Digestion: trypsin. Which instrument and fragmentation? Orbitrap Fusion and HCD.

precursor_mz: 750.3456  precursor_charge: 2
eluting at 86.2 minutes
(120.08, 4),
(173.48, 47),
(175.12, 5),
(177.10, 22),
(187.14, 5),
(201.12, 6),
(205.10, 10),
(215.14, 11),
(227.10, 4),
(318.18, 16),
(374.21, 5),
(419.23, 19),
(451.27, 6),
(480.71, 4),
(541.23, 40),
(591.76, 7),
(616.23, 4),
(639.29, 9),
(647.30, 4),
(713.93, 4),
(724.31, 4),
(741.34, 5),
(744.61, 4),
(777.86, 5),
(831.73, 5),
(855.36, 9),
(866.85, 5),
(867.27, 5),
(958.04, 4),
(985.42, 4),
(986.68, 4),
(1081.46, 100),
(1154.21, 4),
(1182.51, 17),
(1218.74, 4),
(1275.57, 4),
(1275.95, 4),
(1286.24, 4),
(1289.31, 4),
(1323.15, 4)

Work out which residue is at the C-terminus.
Arginine (R)

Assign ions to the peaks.
175.12 y1+ +R, 451.27 y3+ +YI, 855.36 y6+ +EC[Carbamidomethyl]D, 1081.46 y8+ +PE, 541.23 y8++, 1182.51 y9+ +T, 591.76 y9++, 205.10 b2+ +GF, 318.18 b3+ +L, 419.23 b4+ +T, 639.29 y10-H2O++, 177.10 a2+, 741.34 prec-H2O++, 187.14 internal LT-CO, 215.14 internal LT, 227.10 internal PE, 120.08 imm. F

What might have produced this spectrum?
#1 GFLTPEEC[Carbamidomethyl]DYIR, probability 99%

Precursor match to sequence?
The m/z should be 750.3454 in theory, so the error is +0.3 ppm.

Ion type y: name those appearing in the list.
y1, y3, y6, y8 and y9.